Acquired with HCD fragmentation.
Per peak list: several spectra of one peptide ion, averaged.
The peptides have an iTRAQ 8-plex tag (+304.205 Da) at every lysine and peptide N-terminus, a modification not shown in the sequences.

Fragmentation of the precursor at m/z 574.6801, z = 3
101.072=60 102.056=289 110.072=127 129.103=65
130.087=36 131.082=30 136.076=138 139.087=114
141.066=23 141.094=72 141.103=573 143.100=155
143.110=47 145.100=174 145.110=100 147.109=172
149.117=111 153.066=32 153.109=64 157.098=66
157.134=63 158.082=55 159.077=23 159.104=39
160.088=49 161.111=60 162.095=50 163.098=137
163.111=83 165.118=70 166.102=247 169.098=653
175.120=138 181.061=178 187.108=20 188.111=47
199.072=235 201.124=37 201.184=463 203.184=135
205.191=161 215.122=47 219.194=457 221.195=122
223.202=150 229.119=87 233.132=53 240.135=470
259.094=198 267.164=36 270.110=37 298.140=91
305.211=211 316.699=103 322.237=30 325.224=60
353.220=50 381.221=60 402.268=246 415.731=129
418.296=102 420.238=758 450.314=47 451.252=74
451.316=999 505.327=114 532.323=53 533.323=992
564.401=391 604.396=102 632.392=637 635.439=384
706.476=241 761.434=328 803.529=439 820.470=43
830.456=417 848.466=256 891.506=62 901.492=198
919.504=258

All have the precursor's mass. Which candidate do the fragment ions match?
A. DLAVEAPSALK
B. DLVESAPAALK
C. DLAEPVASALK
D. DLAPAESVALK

Option B.

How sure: confident, 99%
Peak annotations: 451.316 y1+, 533.323 b2+, 420.238 b1+, 169.098 internal AP, 632.392 b3+, 141.103 internal AP-CO, 240.135 internal APA, 803.529 y5+, 830.456 b5-H2O+, 564.401 y2+, 635.439 y3+, 761.434 b4+, 102.056 Imm-E, 919.504 b6+, 848.466 b5+, 402.268 y5++, 706.476 y4+, 305.211 tag ion, 901.492 b6-H2O+, 505.327 a2+, 604.396 a3+, 229.119 internal VE, 891.506 a6+, 353.220 internal PAAL, 820.470 a5+, 201.124 internal VE-CO, 131.082 internal SA-CO, 159.077 internal SA, 141.066 internal SA-H2O